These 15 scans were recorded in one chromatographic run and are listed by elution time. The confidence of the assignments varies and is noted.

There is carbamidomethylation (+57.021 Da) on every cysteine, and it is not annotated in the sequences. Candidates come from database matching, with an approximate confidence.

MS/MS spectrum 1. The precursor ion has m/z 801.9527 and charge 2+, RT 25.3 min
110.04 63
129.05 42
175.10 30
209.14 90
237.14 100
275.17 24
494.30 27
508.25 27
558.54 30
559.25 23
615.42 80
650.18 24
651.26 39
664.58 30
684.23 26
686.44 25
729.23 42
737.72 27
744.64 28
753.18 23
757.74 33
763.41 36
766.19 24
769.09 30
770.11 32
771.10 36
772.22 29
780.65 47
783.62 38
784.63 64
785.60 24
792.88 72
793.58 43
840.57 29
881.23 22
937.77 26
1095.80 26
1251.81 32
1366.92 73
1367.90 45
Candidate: HVN[Deamidated]GVAAIHSELVKK (strong, 95%)
Assigned peaks:
110.04 63 ?
129.05 42 y1-18
175.10 30 ?
209.14 90 a2
237.14 100 b2
275.17 24 y2
494.30 27 b10(2+)
508.25 27 b5
558.54 30 ?
559.25 23 ?
615.42 80 b12(2+)
650.18 24 b7
651.26 39 ?
664.58 30 ?
684.23 26 y13(2+)
686.44 25 y6-17
729.23 42 b14(2+)
737.72 27 ?
744.64 28 ?
753.18 23 ?
757.74 33 ?
763.41 36 b8
766.19 24 ?
769.09 30 ?
770.11 32 ?
771.10 36 ?
772.22 29 ?
780.65 47 ?
783.62 38 ?
784.63 64 ?
785.60 24 ?
792.88 72 precursor-18(2+)
793.58 43 ?
840.57 29 y7
881.23 22 ?
937.77 26 ?
1095.80 26 y10
1251.81 32 y12
1366.92 73 y13
1367.90 45 y13 iso1

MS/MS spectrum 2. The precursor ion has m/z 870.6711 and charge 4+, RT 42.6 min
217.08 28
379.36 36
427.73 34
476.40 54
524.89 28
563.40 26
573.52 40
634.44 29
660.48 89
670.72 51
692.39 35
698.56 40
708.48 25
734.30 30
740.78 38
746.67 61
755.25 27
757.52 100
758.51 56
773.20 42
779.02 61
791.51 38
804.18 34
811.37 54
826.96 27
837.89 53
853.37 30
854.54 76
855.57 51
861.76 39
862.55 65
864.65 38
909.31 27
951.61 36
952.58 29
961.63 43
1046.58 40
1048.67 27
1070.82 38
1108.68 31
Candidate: SETSLNDSETNADADQRHPAPPPPPPPPPPPPR at M+1 (moderate, 80%)
Assigned peaks:
217.08 28 b2
379.36 36 y7(2+)
427.73 34 ?
476.40 54 y9(2+)
524.89 28 y10(2+)
563.40 26 y5
573.52 40 y11(2+)
634.44 29 ?
660.48 89 y6
670.72 51 ?
692.39 35 ?
698.56 40 ?
708.48 25 ?
734.30 30 ?
740.78 38 ?
746.67 61 b21(3+)
755.25 27 ?
757.52 100 y7
758.51 56 y7 iso1
773.20 42 ?
779.02 61 b22(3+)
791.51 38 ?
804.18 34 ?
811.37 54 b23(3+)
826.96 27 ?
837.89 53 ?
853.37 30 ?
854.54 76 y8
855.57 51 y8 iso1
861.76 39 ?
862.55 65 ?
864.65 38 ?
909.31 27 b17-18(2+) or b17-17(2+)
951.61 36 y9
952.58 29 ?
961.63 43 ?
1046.58 40 ?
1048.67 27 y10
1070.82 38 b20(2+)
1108.68 31 ?

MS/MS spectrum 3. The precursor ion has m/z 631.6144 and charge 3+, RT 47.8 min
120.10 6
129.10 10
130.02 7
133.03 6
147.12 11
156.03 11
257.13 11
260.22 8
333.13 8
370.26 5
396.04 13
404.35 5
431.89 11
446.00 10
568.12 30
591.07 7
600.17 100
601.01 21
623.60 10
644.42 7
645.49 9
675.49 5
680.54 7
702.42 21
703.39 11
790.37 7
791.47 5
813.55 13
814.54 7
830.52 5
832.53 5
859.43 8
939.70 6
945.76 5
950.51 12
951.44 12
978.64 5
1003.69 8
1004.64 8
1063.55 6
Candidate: KEAEGCDCLQGFQITH (very strong, 99%)
Assigned peaks:
120.10 6 immonium F
129.10 10 y2(2+)
130.02 7 ?
133.03 6 ?
147.12 11 ?
156.03 11 y1
257.13 11 y2
260.22 8 ?
333.13 8 ?
370.26 5 y3
396.04 13 b7(2+)
404.35 5 ?
431.89 11 ?
446.00 10 ?
568.12 30 ?
591.07 7 ?
600.17 100 ?
601.01 21 ?
623.60 10 ?
644.42 7 ?
645.49 9 y5
675.49 5 b6
680.54 7 ?
702.42 21 y6
703.39 11 y6 iso1
790.37 7 b7
791.47 5 ?
813.55 13 y7-17
814.54 7 y7-17 iso1
830.52 5 y7
832.53 5 ?
859.43 8 ?
939.70 6 ?
945.76 5 ?
950.51 12 b8
951.44 12 ?
978.64 5 ?
1003.69 8 ?
1004.64 8 ?
1063.55 6 b9

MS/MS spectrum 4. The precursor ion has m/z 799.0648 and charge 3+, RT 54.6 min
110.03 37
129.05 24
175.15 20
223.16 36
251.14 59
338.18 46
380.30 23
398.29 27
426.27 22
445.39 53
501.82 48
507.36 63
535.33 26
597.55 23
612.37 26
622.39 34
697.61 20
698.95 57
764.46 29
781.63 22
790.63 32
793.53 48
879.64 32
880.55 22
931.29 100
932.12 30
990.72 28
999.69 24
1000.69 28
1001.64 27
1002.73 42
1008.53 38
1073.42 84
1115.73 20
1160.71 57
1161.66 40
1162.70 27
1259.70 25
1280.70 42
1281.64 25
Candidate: HLFHPEQLISGKEDAAN[Deamidated]NFAR (strong, 95%)
Assigned peaks:
110.03 37 immonium H
129.05 24 ?
175.15 20 y1
223.16 36 a2
251.14 59 b2
338.18 46 ?
380.30 23 b3-18
398.29 27 b3
426.27 22 ?
445.39 53 b7(2+)
501.82 48 b8(2+)
507.36 63 y4
535.33 26 b4
597.55 23 y11(2+)
612.37 26 ?
622.39 34 y5
697.61 20 y13(2+)
698.95 57 ?
764.46 29 y7
781.63 22 ?
790.63 32 ?
793.53 48 precursor-18(3+)
879.64 32 y8
880.55 22 y8 iso1
931.29 100 y17(2+)
932.12 30 ?
990.72 28 y18-18(2+)
999.69 24 y18(2+)
1000.69 28 ?
1001.64 27 ?
1002.73 42 ?
1008.53 38 y9
1073.42 84 y19(2+)
1115.73 20 b9
1160.71 57 ?
1161.66 40 ?
1162.70 27 ?
1259.70 25 b11
1280.70 42 y12
1281.64 25 y12 iso1

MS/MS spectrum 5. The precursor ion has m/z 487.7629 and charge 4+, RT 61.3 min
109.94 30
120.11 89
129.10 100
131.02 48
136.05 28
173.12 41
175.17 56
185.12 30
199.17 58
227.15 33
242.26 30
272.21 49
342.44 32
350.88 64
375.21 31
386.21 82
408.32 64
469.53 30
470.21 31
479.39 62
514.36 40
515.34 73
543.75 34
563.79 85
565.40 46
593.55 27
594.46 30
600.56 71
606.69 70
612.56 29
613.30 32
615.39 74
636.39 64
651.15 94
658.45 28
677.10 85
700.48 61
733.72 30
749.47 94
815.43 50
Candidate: IQQLIKDFFN[Deamidated]GKEPNR (very strong, 99%)
Assigned peaks:
109.94 30 ?
120.11 89 immonium F
129.10 100 ?
131.02 48 ?
136.05 28 ?
173.12 41 ?
175.17 56 y1
185.12 30 ?
199.17 58 ?
227.15 33 ?
242.26 30 b2
272.21 49 ?
342.44 32 ?
350.88 64 ?
375.21 31 ?
386.21 82 y3
408.32 64 ?
469.53 30 ?
470.21 31 ?
479.39 62 ?
514.36 40 ?
515.34 73 y4
543.75 34 ?
563.79 85 ?
565.40 46 ?
593.55 27 ?
594.46 30 ?
600.56 71 ?
606.69 70 ?
612.56 29 y15(3+) or y10(2+)
613.30 32 ?
615.39 74 ?
636.39 64 ?
651.15 94 ?
658.45 28 ?
677.10 85 y11(2+)
700.48 61 y6
733.72 30 y12(2+)
749.47 94 ?
815.43 50 y7

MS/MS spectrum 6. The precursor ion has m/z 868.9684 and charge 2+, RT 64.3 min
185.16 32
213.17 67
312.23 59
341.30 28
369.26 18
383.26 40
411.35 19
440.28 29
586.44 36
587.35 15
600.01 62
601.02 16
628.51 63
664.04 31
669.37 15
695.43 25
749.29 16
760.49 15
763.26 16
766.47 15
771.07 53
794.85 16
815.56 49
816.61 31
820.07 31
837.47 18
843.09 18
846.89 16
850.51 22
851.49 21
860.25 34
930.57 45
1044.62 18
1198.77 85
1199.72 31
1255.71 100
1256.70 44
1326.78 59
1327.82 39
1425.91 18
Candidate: VLVVAGPGNN[Deamidated]GGDGLVAAR (strong, 95%)
Assigned peaks:
185.16 32 a2
213.17 67 b2
312.23 59 b3
341.30 28 ?
369.26 18 ?
383.26 40 ?
411.35 19 b4
440.28 29 ?
586.44 36 y6
587.35 15 y6 iso1
600.01 62 y13(2+)
601.02 16 ?
628.51 63 y14(2+)
664.04 31 y15(2+)
669.37 15 ?
695.43 25 ?
749.29 16 ?
760.49 15 ?
763.26 16 y17(2+)
766.47 15 ?
771.07 53 ?
794.85 16 ?
815.56 49 y9
816.61 31 y9 iso1
820.07 31 ?
837.47 18 ?
843.09 18 ?
846.89 16 ?
850.51 22 ?
851.49 21 ?
860.25 34 precursor-18(2+)
930.57 45 y10
1044.62 18 y11
1198.77 85 y13
1199.72 31 y13 iso1
1255.71 100 y14
1256.70 44 y14 iso1
1326.78 59 y15
1327.82 39 y15 iso1
1425.91 18 y16

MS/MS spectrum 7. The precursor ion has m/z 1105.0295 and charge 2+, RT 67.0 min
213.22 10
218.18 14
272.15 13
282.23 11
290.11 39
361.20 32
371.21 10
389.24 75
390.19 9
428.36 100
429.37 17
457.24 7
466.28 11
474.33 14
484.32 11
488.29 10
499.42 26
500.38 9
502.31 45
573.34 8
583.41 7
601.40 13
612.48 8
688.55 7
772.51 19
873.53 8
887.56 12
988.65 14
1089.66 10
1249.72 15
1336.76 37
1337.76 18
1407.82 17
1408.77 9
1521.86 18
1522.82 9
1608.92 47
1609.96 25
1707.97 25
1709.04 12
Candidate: SSDVIVSNASCTTN[Deamidated]CLAPLAK (very strong, 99%)
Assigned peaks:
213.22 10 ?
218.18 14 y2
272.15 13 b3-18
282.23 11 ?
290.11 39 b3
361.20 32 a4
371.21 10 b4-18
389.24 75 b4
390.19 9 b4 iso1
428.36 100 y4
429.37 17 y4 iso1
457.24 7 ?
466.28 11 ?
474.33 14 a5
484.32 11 b5-18
488.29 10 ?
499.42 26 y5
500.38 9 y5 iso1
502.31 45 b5
573.34 8 a6
583.41 7 b6-18
601.40 13 b6
612.48 8 y6
688.55 7 b7
772.51 19 y7
873.53 8 b9
887.56 12 y8
988.65 14 y9
1089.66 10 y10
1249.72 15 y11
1336.76 37 y12
1337.76 18 y12 iso1
1407.82 17 y13
1408.77 9 y13 iso1
1521.86 18 y14
1522.82 9 y14 iso1
1608.92 47 y15
1609.96 25 y15 iso1
1707.97 25 y16
1709.04 12 y16 iso1

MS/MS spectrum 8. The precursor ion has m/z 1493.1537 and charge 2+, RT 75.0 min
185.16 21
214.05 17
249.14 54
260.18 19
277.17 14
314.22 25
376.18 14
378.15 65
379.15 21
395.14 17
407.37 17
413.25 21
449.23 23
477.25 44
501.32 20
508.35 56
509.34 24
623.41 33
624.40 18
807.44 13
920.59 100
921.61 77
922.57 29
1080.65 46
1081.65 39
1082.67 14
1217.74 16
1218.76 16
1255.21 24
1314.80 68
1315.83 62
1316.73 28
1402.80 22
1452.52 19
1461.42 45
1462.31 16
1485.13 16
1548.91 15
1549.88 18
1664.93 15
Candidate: TM[Oxidation]EVSANQEEADDFSPHCPSIDTFLK at M+1 (very strong, 98%)
Assigned peaks:
185.16 21 ?
214.05 17 ?
249.14 54 b2
260.18 19 y2
277.17 14 ?
314.22 25 ?
376.18 14 ?
378.15 65 b3
379.15 21 b3 iso1
395.14 17 ?
407.37 17 y3
413.25 21 ?
449.23 23 a4
477.25 44 b4
501.32 20 ?
508.35 56 y4
509.34 24 y4 iso1
623.41 33 y5
624.40 18 ?
807.44 13 ?
920.59 100 y8
921.61 77 ?
922.57 29 ?
1080.65 46 y9
1081.65 39 y9 iso1
1082.67 14 ?
1217.74 16 y10
1218.76 16 ?
1255.21 24 ?
1314.80 68 y11
1315.83 62 y11 iso1
1316.73 28 ?
1402.80 22 ?
1452.52 19 ?
1461.42 45 ?
1462.31 16 ?
1485.13 16 ?
1548.91 15 y13
1549.88 18 y13 iso1
1664.93 15 ?

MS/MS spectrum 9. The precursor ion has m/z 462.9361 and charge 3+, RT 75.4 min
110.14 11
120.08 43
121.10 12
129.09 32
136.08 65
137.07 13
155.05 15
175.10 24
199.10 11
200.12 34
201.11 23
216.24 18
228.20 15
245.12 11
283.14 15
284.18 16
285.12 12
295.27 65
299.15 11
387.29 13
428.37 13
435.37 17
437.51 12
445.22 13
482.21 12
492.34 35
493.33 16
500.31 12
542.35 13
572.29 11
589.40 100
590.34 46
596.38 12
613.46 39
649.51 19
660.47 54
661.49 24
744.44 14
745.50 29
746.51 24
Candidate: NITVNAIAPGFIR at M+1 (very strong, 99%)
Assigned peaks:
110.14 11 ?
120.08 43 immonium F
121.10 12 ?
129.09 32 ?
136.08 65 ?
137.07 13 ?
155.05 15 ?
175.10 24 y1
199.10 11 ?
200.12 34 a2
201.11 23 ?
216.24 18 ?
228.20 15 b2
245.12 11 ?
283.14 15 ?
284.18 16 ?
285.12 12 ?
295.27 65 y5(2+)
299.15 11 ?
387.29 13 y7(2+)
428.37 13 b4
435.37 17 y3
437.51 12 ?
445.22 13 ?
482.21 12 ?
492.34 35 y4
493.33 16 ?
500.31 12 ?
542.35 13 b5
572.29 11 ?
589.40 100 y5
590.34 46 y5 iso1
596.38 12 ?
613.46 39 b6
649.51 19 ?
660.47 54 y6
661.49 24 y6 iso1
744.44 14 ?
745.50 29 ?
746.51 24 ?

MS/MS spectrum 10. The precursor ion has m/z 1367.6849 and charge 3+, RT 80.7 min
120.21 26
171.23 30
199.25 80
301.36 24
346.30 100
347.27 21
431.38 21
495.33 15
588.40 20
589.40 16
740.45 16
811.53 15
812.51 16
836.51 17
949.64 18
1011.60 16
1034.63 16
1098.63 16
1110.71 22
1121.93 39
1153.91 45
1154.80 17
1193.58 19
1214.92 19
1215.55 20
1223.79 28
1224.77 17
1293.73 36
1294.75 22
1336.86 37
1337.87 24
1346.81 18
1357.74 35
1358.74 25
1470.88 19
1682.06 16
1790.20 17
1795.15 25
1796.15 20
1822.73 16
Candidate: VVFLPNYNVSHAQVIIPASDLSQHISTAGTEASGTSNM[Oxidation]K at M+1 (strong, 85%)
Assigned peaks:
120.21 26 immonium F
171.23 30 a2
199.25 80 b2
301.36 24 ?
346.30 100 b3
347.27 21 ?
431.38 21 a4
495.33 15 y4
588.40 20 ?
589.40 16 ?
740.45 16 y7
811.53 15 y8
812.51 16 ?
836.51 17 ?
949.64 18 ?
1011.60 16 ?
1034.63 16 ?
1098.63 16 y11
1110.71 22 ?
1121.93 39 ?
1153.91 45 y23(2+)
1154.80 17 ?
1193.58 19 ?
1214.92 19 y35(3+)
1215.55 20 ?
1223.79 28 ?
1224.77 17 ?
1293.73 36 ?
1294.75 22 ?
1336.86 37 ?
1337.87 24 ?
1346.81 18 ?
1357.74 35 y14
1358.74 25 y14 iso1
1470.88 19 y15
1682.06 16 b15
1790.20 17 ?
1795.15 25 b16
1796.15 20 b16 iso1
1822.73 16 ?

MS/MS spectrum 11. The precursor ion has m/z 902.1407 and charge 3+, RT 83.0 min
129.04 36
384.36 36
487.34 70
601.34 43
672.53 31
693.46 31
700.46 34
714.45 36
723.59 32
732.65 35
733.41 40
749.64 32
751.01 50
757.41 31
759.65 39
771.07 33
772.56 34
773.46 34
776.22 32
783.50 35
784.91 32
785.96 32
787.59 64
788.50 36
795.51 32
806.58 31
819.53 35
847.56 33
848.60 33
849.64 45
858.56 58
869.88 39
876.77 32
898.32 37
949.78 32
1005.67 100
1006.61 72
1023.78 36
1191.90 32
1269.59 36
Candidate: KVGVPVLGVVENM[Oxidation]SSSVFASVNPDGAK at M+1 (strong, 90%)
Assigned peaks:
129.04 36 ?
384.36 36 b4
487.34 70 y5
601.34 43 y6
672.53 31 ?
693.46 31 b7
700.46 34 y7
714.45 36 ?
723.59 32 ?
732.65 35 ?
733.41 40 ?
749.64 32 ?
751.01 50 ?
757.41 31 ?
759.65 39 ?
771.07 33 ?
772.56 34 ?
773.46 34 ?
776.22 32 ?
783.50 35 ?
784.91 32 ?
785.96 32 ?
787.59 64 y8
788.50 36 y8 iso1
795.51 32 ?
806.58 31 ?
819.53 35 ?
847.56 33 ?
848.60 33 ?
849.64 45 b9
858.56 58 y9
869.88 39 ?
876.77 32 ?
898.32 37 ?
949.78 32 ?
1005.67 100 y10
1006.61 72 y10 iso1
1023.78 36 ?
1191.90 32 b12
1269.59 36 ?

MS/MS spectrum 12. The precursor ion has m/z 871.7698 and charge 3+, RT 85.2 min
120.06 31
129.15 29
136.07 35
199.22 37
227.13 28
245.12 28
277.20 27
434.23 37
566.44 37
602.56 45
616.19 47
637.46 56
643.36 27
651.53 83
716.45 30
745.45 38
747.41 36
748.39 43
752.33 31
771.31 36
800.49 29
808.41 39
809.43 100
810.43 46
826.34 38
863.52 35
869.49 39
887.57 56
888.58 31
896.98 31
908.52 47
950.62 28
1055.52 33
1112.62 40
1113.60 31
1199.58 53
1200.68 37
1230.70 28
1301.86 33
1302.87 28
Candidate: VGYNPEKVPFVAISGFVGDN[Deamidated]M[Oxidation]VEK (moderate, 80%)
Assigned peaks:
120.06 31 immonium F
129.15 29 a2 or y1-18
136.07 35 immonium Y
199.22 37 ?
227.13 28 ?
245.12 28 ?
277.20 27 ?
434.23 37 b4
566.44 37 b10(2+)
602.56 45 ?
616.19 47 b11(2+)
637.46 56 y5
643.36 27 b6-17
651.53 83 b12(2+)
716.45 30 ?
745.45 38 ?
747.41 36 ?
748.39 43 ?
752.33 31 y6
771.31 36 ?
800.49 29 ?
808.41 39 ?
809.43 100 y7
810.43 46 y7 iso1
826.34 38 ?
863.52 35 ?
869.49 39 ?
887.57 56 b8
888.58 31 b8 iso1
896.98 31 ?
908.52 47 y8
950.62 28 ?
1055.52 33 y9
1112.62 40 y10
1113.60 31 y10 iso1
1199.58 53 y11
1200.68 37 y11 iso1
1230.70 28 b11
1301.86 33 b12
1302.87 28 b12 iso1

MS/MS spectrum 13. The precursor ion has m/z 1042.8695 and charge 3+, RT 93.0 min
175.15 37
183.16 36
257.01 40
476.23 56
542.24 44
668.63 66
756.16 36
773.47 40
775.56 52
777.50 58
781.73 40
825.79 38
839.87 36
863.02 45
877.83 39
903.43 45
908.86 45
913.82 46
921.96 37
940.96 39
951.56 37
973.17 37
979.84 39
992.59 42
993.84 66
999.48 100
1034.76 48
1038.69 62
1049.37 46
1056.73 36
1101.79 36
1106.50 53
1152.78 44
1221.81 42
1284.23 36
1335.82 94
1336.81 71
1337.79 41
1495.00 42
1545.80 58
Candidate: HSSLSPLGQAASPFLSPIPSLSSSPSSSPFR at M+1 (strong, 90%)
Assigned peaks:
175.15 37 y1
183.16 36 ?
257.01 40 b5(2+)
476.23 56 ?
542.24 44 ?
668.63 66 y13(2+)
756.16 36 ?
773.47 40 y15(2+)
775.56 52 ?
777.50 58 y7
781.73 40 ?
825.79 38 ?
839.87 36 b17(2+)
863.02 45 ?
877.83 39 ?
903.43 45 ?
908.86 45 ?
913.82 46 ?
921.96 37 ?
940.96 39 ?
951.56 37 y9
973.17 37 ?
979.84 39 ?
992.59 42 ?
993.84 66 ?
999.48 100 ?
1034.76 48 ?
1038.69 62 y10
1049.37 46 ?
1056.73 36 ?
1101.79 36 ?
1106.50 53 ?
1152.78 44 ?
1221.81 42 ?
1284.23 36 ?
1335.82 94 y13
1336.81 71 y13 iso1
1337.79 41 ?
1495.00 42 y30(2+)
1545.80 58 y15

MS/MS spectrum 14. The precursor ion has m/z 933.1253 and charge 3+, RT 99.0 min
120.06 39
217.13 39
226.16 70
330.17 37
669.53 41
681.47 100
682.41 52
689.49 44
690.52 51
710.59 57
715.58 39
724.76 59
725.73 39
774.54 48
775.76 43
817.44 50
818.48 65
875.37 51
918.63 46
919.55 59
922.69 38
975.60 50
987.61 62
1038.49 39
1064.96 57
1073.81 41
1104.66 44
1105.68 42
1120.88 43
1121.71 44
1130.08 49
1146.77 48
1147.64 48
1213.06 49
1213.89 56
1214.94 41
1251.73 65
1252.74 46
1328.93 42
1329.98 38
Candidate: AGPFGQLFRPDNFVFGQTGAGNN[Deamidated]WAK (very weak, 10%) / AGPFGQLFRPDNFVFGQTGAGN[Deamidated]NWAK (very weak, 10%) / AGPFGQLFRPDNFVFGQ[Deamidated]TGAGNNWAK (very weak, 5%) / AGPFGQLFRPDN[Deamidated]FVFGQTGAGNNWAK (very weak, 5%)
Assigned peaks for the leading candidate:
120.06 39 immonium F
217.13 39 ?
226.16 70 b3
330.17 37 ?
669.53 41 ?
681.47 100 ?
682.41 52 ?
689.49 44 ?
690.52 51 y6
710.59 57 ?
715.58 39 ?
724.76 59 b13(2+)
725.73 39 ?
774.54 48 ?
775.76 43 ?
817.44 50 ?
818.48 65 y8 or b8
875.37 51 ?
918.63 46 ?
919.55 59 y9
922.69 38 ?
975.60 50 ?
987.61 62 ?
1038.49 39 ?
1064.96 57 ?
1073.81 41 ?
1104.66 44 y11
1105.68 42 ?
1120.88 43 y20(2+)
1121.71 44 ?
1130.08 49 ?
1146.77 48 ?
1147.64 48 ?
1213.06 49 y22(2+)
1213.89 56 ?
1214.94 41 ?
1251.73 65 y12
1252.74 46 y12 iso1
1328.93 42 ?
1329.98 38 ?

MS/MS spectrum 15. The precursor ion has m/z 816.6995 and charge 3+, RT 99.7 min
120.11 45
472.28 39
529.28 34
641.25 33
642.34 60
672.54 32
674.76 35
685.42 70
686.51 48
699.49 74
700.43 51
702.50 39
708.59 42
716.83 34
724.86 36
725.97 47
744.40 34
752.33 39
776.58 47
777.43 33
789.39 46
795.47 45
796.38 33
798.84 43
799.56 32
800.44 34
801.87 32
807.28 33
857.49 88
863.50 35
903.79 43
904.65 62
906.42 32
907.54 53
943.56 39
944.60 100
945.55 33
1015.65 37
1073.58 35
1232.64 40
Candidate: GPCVDLPGFLCCGASGN[Deamidated]SYFLR (strong, 85%)
Assigned peaks:
120.11 45 immonium F
472.28 39 ?
529.28 34 b5
641.25 33 ?
642.34 60 b6
672.54 32 ?
674.76 35 ?
685.42 70 y5
686.51 48 ?
699.49 74 ?
700.43 51 ?
702.50 39 ?
708.59 42 b13-18(2+)
716.83 34 ?
724.86 36 ?
725.97 47 ?
744.40 34 ?
752.33 39 ?
776.58 47 ?
777.43 33 ?
789.39 46 ?
795.47 45 ?
796.38 33 ?
798.84 43 ?
799.56 32 ?
800.44 34 y6
801.87 32 ?
807.28 33 ?
857.49 88 y7
863.50 35 ?
903.79 43 ?
904.65 62 ?
906.42 32 ?
907.54 53 ?
943.56 39 b9
944.60 100 y8
945.55 33 y8 iso1
1015.65 37 y9
1073.58 35 ?
1232.64 40 y11

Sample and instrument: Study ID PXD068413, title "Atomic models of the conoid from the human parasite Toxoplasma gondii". Source species: Toxoplasma gondii. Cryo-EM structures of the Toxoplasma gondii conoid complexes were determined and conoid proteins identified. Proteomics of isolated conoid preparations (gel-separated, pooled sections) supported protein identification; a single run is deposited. Protein cleavage by trypsin. The experiment used Orbitrap Eclipse as its mass spectrometer. MS2 resolution: low (0.5 m/z tolerance).